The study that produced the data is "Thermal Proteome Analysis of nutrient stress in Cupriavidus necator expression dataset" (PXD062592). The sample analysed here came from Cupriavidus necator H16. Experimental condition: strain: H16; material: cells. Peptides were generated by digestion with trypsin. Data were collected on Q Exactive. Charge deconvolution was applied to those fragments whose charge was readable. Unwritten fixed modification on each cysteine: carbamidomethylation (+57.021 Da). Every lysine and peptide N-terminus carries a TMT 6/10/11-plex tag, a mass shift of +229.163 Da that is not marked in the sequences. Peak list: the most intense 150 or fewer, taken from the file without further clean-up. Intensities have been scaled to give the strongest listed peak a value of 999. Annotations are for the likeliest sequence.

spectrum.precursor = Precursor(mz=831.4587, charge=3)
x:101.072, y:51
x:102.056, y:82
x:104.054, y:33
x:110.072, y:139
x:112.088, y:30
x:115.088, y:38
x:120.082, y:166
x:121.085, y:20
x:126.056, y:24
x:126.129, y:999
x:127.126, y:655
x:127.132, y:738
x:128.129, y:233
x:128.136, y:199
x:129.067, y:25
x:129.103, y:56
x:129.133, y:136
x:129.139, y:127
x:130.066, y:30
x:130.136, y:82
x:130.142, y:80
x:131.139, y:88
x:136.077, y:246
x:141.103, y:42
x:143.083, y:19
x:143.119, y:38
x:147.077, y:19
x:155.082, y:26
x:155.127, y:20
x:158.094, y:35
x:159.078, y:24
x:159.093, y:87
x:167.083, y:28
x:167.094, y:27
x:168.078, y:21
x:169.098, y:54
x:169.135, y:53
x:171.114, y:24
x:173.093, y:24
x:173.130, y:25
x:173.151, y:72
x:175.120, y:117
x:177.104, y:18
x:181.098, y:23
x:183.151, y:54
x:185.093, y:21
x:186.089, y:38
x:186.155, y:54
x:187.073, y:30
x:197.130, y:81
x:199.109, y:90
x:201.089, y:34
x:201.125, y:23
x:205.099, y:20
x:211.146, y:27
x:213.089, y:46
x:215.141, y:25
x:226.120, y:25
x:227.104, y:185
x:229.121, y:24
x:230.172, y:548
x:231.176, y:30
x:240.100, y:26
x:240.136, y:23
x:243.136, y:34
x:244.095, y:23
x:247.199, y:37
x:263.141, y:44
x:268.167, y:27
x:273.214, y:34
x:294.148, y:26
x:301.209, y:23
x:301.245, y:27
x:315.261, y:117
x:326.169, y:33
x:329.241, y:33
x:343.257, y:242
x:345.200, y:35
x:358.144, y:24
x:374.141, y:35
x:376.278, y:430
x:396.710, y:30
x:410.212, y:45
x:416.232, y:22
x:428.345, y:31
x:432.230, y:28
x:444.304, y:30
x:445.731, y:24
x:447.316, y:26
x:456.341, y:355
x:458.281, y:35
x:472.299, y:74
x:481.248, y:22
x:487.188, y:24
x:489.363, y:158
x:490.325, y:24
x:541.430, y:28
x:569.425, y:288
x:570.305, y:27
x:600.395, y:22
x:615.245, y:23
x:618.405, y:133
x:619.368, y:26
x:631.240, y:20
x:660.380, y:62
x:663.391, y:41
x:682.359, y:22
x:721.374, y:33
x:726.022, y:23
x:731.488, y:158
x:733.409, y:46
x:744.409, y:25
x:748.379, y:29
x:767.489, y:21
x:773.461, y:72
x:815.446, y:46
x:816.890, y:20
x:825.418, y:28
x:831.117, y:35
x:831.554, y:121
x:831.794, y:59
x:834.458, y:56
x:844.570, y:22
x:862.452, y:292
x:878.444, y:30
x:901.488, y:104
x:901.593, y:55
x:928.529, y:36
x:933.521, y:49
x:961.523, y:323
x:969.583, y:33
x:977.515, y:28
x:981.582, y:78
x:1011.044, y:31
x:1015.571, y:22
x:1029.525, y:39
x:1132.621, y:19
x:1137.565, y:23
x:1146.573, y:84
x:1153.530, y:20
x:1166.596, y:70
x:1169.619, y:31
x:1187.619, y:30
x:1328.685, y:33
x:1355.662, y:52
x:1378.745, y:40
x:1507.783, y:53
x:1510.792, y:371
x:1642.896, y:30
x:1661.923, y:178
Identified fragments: 376.28 -> y1, 489.36 -> y2, 618.41 -> y3, 731.49 -> y4, 844.57 -> y5, 901.59 -> y6, 343.26 -> b1, 490.33 -> b2, 619.37 -> b3, 733.41 -> b4, 862.45 -> b5, 961.52 -> b6, 1187.62 -> b8, 600.40 -> y3-H2O, 1169.62 -> b8-H2O, 315.26 -> a1, 834.46 -> a5, 374.14 -> int(PEM[Oxidation]), 631.24 -> int(PEM[Oxidation]EQ), 101.07 -> imm(Q), 102.06 -> imm(E), 104.05 -> imm(M), 120.08 -> imm(F), 230.17 -> whole tag, 126.13 -> reporter, 127.13 -> reporter, 127.13 -> reporter, 128.13 -> reporter, 128.14 -> reporter, 129.13 -> reporter, 129.14 -> reporter, 130.14 -> reporter, 130.14 -> reporter, 131.14 -> reporter, 121.09 -> imm(F) M+1, 231.18 -> whole tag M+1
Rank 1: LFENEVPEM[Oxidation]EQGLLEIK [highly likely, 85%]; alternatively something unlisted [less likely, 15%]
Precursor mass error: +10.3 ppm | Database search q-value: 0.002 | Protein's organism: Cupriavidus necator | Neutral mass: 2491.354 Da | Order not fixed by the main ion series: P7-E8, M9-Q11